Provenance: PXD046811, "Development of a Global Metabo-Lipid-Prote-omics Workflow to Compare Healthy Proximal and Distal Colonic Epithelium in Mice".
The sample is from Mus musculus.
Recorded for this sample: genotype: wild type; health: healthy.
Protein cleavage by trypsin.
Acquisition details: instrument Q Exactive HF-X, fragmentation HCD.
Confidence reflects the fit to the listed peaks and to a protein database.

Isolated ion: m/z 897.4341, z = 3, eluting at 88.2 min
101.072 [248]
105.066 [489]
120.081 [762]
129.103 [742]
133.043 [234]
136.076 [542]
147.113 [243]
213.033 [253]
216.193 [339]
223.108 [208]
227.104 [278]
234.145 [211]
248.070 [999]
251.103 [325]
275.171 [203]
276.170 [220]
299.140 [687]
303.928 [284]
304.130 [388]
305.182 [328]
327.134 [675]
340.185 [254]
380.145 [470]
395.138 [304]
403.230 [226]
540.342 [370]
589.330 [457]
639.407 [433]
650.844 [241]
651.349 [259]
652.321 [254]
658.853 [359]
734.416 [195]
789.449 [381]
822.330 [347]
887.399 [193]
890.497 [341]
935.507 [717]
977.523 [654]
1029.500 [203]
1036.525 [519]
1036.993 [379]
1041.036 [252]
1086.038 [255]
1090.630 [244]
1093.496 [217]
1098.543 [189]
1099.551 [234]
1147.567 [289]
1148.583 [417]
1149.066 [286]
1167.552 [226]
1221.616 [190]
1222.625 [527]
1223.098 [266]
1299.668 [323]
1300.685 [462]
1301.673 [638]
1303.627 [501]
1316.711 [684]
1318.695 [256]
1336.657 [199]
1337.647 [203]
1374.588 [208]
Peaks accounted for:
147.113 → y(1)
275.171 → y(2)
403.230 → y(3)
589.330 → y(5)
789.449 → y(7)
890.497 → y(8)
977.523 → y(9)
1090.630 → y(10)
1316.711 → y(12)
658.853 → y(12)^2
1041.036 → y(18)^2
1148.583 → y(20)^2
248.070 → b(2)
395.138 → b(3)
1374.588 → b(11)
129.103 → y(1)-H2O
1299.668 → y(12)-NH3
340.185 → PEL internal
101.072 → Q immonium
120.081 → F immonium
133.043 → C(cam) immonium
Proposed sequence: SC[Carbamidomethyl]FSQTQEFKMPELSTSLSVQQK
Estimated confidence: very strong, 99%
Also possible: nothing close
Molecular formula: C115H184N30O40S2
Calculated mass: 2689.2728 Da
Mass error: +2.9 ppm
Intensity explained: 37%
Bonds covered: 12 of 22
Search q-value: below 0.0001
Source protein: UPAR/Ly6 domain-containing protein (1810065E05Rik, Q9D8K1)
Position in protein: 50-72
Taxon: Mus musculus
Order not shown by the fragments: S1-C2, S4-Q5, T6-M11, P12-E13, S17-L18, S19-V20